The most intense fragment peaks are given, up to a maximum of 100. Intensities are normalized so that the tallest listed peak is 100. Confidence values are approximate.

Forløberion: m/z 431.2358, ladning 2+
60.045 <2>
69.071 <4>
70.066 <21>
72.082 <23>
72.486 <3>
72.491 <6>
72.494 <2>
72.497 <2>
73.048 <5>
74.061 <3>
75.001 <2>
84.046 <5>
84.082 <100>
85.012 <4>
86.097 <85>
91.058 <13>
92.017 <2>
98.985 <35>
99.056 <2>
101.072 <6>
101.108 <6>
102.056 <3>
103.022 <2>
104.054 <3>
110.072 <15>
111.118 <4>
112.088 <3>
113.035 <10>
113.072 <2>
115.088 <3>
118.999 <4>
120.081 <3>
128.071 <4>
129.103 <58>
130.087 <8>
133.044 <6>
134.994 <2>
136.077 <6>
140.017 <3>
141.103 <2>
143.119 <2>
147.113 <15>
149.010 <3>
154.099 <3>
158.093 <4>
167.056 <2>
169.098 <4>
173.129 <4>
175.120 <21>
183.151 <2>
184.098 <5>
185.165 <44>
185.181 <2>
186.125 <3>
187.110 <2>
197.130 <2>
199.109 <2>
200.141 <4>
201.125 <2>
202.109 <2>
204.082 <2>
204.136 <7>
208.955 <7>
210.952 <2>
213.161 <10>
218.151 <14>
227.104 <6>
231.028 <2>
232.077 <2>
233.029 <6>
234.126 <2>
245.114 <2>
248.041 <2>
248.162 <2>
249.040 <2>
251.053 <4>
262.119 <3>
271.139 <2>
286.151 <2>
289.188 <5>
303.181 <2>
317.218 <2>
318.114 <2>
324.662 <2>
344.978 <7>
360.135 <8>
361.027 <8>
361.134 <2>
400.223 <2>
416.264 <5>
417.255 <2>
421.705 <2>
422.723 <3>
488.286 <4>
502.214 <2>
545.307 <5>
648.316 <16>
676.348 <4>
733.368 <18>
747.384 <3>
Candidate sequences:
  KGMEIQR - 99%
Elemental formula: C35H64N12O11S
Theoretical neutral mass: 860.4538 Da
Precursor error: +3.7 ppm
Share of listed intensity explained: 36%
Bonds covered: 6 of 6
Neutral mass: 860.457 Da
Residues whose order the peaks leave open: none
Peak assignments: imm(K-NH3) at 84.082 | imm(L/I) at 86.097 | y1 at 175.120 | y6 at 733.368 | a1 at 101.108 | imm(Q) at 101.072 | y4 at 545.307 | y3 at 416.264 | imm(E-H2O) at 84.046 | b2-NH3 at 169.098 | y5 at 676.348 | y1-NH3 at 158.093 | precursor-NH3++ at 422.723 | imm(M) at 104.054 | b2 at 186.125 | imm(R-NH3) at 112.088 | imm(E) at 102.056 | internal-GME at 318.114 | y2-NH3 at 286.151 | y2 at 303.181

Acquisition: Species in the dataset: Candidatus Kuenenia stuttgartensis and Candidatus Brocadia sapporoensis. The study characterises the surface-layer protein glycosylation of anammox bacteria, mainly Ca. Kuenenia stuttgartiensis, using a new untargeted glycoproteomics approach that bins glycan masses from high-resolution shotgun proteomics data. Enrichment culture biomass and a gel-isolated putative surface-layer protein of Ca. Brocadia sapporoensis were analysed. The sample: material: enrichment culture biomass. The peptides result from digestion with trypsin. How were the spectra acquired? On Q Exactive, using HCD.